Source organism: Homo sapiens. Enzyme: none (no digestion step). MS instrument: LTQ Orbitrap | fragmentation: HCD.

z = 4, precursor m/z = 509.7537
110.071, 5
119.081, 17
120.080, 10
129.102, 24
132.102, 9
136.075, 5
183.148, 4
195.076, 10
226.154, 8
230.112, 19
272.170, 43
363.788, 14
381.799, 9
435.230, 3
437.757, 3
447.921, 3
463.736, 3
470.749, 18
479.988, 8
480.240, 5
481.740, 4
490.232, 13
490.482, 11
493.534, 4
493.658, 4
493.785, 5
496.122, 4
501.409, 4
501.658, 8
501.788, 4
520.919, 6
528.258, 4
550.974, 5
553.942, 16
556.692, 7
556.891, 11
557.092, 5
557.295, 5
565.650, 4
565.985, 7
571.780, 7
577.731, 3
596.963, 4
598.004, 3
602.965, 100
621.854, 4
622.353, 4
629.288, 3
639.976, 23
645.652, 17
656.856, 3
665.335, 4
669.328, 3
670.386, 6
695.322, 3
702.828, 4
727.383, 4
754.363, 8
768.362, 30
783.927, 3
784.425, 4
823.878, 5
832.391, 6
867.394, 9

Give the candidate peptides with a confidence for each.
1) TQFVRFDSDAASPRGEPR (confidence 99%)

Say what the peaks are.
F immonium at 120.080, b2 at 230.112, y2 at 272.170, y8++ at 435.230, y9++ at 470.749, y14+++ at 520.919, y10++ at 528.258, y15+++ at 553.942, y11++ at 571.780, y16+++ at 602.965, y12++ at 629.288, y17+++ at 645.652, y13++ at 702.828

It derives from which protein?
HLA class I histocompatibility antigen, C alpha chain (HLA-C, P10321), residues 55 to 72.

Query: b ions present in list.
b2.